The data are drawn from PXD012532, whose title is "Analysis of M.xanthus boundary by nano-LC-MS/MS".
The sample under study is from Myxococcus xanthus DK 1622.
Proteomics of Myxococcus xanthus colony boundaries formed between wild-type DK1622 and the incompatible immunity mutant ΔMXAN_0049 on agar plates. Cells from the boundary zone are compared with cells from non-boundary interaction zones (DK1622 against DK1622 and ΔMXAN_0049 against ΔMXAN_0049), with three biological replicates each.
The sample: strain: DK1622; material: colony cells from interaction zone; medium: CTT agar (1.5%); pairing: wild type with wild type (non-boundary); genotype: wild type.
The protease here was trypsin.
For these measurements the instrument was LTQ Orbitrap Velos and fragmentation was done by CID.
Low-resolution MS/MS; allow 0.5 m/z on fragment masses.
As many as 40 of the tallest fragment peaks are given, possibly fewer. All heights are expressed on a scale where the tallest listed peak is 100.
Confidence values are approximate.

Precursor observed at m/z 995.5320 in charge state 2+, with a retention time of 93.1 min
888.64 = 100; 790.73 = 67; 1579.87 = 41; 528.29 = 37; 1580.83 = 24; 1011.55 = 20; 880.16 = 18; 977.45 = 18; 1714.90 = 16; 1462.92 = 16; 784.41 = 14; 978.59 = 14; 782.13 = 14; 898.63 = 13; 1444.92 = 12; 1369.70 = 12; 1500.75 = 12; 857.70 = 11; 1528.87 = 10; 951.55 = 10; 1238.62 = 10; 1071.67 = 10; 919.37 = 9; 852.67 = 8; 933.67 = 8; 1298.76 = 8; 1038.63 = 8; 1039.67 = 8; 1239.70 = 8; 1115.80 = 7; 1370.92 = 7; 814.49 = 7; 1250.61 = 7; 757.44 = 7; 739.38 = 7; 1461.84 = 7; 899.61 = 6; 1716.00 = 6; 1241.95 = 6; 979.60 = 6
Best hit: TLPVPLMNILNGGAHADTR
How sure: 0.99
Modified residues: none
Chemical formula: C86H144N26O26S
Backbone bonds with an ion: 9 of 18
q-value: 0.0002
Source protein: Enolase (eno, Q1D401)
Position in protein: 141-159
Taxon: Myxococcus xanthus
Neutral mass: 1989.049 Da
Annotated peaks: y8+ at 784.41, y15++ at 790.73, y17++ at 888.64, y9+ at 898.63, y9+ iso1 at 899.61, b9+ at 979.60, y10+ at 1011.55, y12+ at 1238.62, y12+ iso1 at 1239.70, y13+ at 1369.70, b15+ at 1528.87, y15+ at 1579.87, y15+ iso1 at 1580.83, b17+ at 1714.90, b17+ iso1 at 1716.00